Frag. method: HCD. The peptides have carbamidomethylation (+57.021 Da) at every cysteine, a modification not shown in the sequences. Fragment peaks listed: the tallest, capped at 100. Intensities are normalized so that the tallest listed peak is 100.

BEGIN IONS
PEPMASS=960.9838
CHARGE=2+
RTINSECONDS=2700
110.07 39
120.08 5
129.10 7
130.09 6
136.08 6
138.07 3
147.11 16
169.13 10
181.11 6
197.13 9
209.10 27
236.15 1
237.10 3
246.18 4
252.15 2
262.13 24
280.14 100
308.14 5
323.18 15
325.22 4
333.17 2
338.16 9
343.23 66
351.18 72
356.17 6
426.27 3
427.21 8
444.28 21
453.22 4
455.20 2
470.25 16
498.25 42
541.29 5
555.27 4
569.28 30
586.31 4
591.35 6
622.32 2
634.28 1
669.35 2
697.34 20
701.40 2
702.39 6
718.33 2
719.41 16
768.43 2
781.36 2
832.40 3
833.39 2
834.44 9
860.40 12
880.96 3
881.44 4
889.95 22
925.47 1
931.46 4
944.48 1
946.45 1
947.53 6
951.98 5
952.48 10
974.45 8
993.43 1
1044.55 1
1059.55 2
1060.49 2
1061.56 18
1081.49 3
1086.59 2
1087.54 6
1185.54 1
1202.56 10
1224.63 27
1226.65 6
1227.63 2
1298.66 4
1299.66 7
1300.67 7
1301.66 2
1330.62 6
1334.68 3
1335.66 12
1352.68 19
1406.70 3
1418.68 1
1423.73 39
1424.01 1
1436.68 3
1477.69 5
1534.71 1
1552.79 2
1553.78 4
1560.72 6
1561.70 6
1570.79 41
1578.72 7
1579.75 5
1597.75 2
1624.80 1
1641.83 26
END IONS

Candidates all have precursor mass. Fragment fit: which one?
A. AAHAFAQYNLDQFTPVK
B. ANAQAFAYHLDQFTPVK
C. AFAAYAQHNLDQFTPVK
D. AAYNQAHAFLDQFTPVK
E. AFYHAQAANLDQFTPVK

Which one? A, AAHAFAQYNLDQFTPVK.

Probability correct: 0.99
Assigned peaks: 147.11: y1 | 246.18: y2 | 343.23: y3 | 444.28: y4 | 591.35: y5 | 719.41: y6 | 834.44: y7 | 1061.56: y9 | 1224.63: y10 | 1352.68: y11 | 1423.73: y12 | 1570.79: y13 | 1641.83: y14 | 889.95: y15(2+) | 925.47: y16(2+) | 280.14: b3 | 351.18: b4 | 498.25: b5 | 569.28: b6 | 697.34: b7 | 860.40: b8 | 974.45: b9 | 1087.54: b10 | 1202.56: b11 | 1330.62: b12 | 1477.69: b13 | 129.10: y1-H2O | 130.09: y1-NH3 | 325.22: y3-H2O | 426.27: y4-H2O | 701.40: y6-H2O | 1334.68: y11-H2O | 1335.66: y11-NH3 | 1406.70: y12-NH3 | 1552.79: y13-H2O | 1553.78: y13-NH3 | 1624.80: y14-NH3 | 881.44: y15-NH3(2+) | 262.13: b3-H2O | 333.17: b4-H2O | 1185.54: b11-NH3 | 1560.72: b14-H2O | 1561.70: b14-NH3 | 781.36: b14-NH3(2+) | 252.15: a3 | 323.18: a4 | 470.25: a5 | 541.29: a6 | 669.35: a7 | 946.45: a9 | 951.98: p-H2O(2+) | 952.48: p-NH3(2+) | 169.13: int PV-CO | 181.11: int AH-CO | 197.13: int PV | 209.10: int AH | 356.17: int HAF | 427.21: int AHAF | 110.07: Imm-H | 120.08: Imm-F | 136.08: Imm-Y